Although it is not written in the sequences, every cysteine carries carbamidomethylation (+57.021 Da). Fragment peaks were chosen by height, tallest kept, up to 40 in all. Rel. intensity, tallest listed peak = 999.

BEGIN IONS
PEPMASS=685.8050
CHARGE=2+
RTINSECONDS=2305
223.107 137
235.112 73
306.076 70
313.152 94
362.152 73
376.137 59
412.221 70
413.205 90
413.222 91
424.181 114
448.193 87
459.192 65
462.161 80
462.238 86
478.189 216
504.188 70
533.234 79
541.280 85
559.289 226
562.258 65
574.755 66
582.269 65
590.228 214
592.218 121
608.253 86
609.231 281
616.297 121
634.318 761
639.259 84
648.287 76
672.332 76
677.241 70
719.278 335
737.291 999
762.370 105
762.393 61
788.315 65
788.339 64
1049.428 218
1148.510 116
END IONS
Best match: FSQDMQPTNVFG
Estimated probability: 99%
Molecular formula: C60H87N15O20S | Mass error: -1.3 ppm | Explained intensity: 66% | Bonds covered: 6 of 11 | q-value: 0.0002 | Species: Caulobacter vibrioides | Precursor neutral mass: 1369.595 Da | Order taken from the database: F1-S2, Q3-D4, P7-N9, F11-G12
Labelled peaks: y2 at 223.107, b2 at 235.112, internal-PTN at 313.152, internal-SQDM at 462.161, b4 at 478.189, internal-PTNVF at 559.289, b5-NH3 at 592.218, b5 at 609.231, y6-H2O at 616.297, y6 at 634.318, b6-H2O at 719.278, b6 at 737.291, y7 at 762.370, b9 at 1049.428, b10 at 1148.510

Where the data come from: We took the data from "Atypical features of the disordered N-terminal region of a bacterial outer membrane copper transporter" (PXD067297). The sample is from Caulobacter vibrioides NA1000. Conditions of this sample: strain: NA1000; medium: PYE. Peptides were produced with trypsin as the protease. Data acquired on timsTOF Pro.